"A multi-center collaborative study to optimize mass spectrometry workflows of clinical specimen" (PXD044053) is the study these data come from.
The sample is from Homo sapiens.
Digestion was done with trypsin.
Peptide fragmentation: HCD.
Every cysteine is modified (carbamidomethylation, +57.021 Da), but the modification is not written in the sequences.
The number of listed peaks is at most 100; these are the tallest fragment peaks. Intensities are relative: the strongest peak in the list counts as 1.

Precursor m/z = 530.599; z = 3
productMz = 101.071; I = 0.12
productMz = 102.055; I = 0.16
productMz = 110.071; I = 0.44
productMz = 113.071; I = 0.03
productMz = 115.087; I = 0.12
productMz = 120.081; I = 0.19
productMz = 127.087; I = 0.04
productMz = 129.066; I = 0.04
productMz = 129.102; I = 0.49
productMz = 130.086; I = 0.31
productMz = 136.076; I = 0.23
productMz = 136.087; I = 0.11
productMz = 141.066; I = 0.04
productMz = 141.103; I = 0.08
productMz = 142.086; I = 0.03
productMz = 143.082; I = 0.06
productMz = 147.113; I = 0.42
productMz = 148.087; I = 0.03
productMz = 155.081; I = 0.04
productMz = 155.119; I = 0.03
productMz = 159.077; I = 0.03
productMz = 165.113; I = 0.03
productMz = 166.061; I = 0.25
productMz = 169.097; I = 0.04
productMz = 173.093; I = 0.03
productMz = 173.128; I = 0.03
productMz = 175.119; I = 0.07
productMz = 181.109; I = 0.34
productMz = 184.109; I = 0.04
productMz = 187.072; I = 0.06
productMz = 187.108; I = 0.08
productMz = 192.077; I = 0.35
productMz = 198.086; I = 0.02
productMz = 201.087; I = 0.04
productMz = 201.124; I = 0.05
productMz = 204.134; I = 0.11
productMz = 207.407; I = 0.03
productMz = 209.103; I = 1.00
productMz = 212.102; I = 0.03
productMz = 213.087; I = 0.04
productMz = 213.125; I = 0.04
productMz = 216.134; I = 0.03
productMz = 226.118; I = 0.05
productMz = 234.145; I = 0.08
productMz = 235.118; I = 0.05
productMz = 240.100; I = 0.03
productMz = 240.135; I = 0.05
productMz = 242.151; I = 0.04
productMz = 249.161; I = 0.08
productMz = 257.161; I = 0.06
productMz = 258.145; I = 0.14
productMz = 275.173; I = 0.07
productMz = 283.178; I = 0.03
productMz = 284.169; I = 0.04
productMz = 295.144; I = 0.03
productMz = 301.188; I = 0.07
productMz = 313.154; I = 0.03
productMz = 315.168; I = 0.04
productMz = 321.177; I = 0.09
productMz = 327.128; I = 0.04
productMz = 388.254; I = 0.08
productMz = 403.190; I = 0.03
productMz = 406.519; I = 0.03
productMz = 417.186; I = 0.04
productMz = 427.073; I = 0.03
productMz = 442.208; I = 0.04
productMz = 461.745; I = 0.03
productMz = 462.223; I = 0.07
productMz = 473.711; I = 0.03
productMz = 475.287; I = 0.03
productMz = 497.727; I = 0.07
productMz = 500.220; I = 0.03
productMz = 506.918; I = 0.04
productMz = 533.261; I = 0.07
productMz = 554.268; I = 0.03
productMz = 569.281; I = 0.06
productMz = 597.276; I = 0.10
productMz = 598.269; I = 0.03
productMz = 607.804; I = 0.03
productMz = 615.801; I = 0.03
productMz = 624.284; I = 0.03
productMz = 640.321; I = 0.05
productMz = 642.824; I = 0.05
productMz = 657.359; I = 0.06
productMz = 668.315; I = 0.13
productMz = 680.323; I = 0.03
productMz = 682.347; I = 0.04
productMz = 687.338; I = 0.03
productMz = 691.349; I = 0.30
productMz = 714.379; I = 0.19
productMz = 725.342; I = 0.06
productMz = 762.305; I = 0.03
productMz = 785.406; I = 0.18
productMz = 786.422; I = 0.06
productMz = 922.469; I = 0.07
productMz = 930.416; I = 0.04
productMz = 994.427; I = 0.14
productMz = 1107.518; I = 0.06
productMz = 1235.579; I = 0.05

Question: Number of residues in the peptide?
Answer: 16 residues long.

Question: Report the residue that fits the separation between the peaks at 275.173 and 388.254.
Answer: Taking the difference yields 113.081, in agreement with leucine or isoleucine (L/I), residue mass 113.084.

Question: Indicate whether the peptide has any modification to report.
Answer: No reportable modification.

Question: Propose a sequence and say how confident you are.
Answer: AHPAGSFHAGPGDLQK
Est. probability: 0.99

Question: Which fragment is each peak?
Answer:
immonium Q: 101.071
immonium H: 110.071
immonium F: 120.081
internal-GP-CO: 127.087
internal-AG: 129.066
y1-H2O+: 129.102
y1-NH3+: 130.086
internal-PA-CO: 141.103
y1+: 147.113
internal-GP: 155.081
internal-PA: 169.097
a2+: 181.109
b2+: 209.103
internal-GPG: 212.102
internal-PAG: 226.118
internal-HP: 235.118
internal-LQ: 242.151
y2-H2O+: 257.161
y2-NH3+: 258.145
y2+: 275.173
internal-PAGS: 313.154
internal-GPGD: 327.128
y3+: 388.254
b8++: 403.190
y9++: 461.745
y15+++: 506.918
internal-PAGSFH: 597.276
y6-NH3+: 640.321
y13++: 642.824
y6+: 657.359
b7+: 668.315
y14-H2O++: 682.347
y14++: 691.349
y7+: 714.379
y8+: 785.406
y9+: 922.469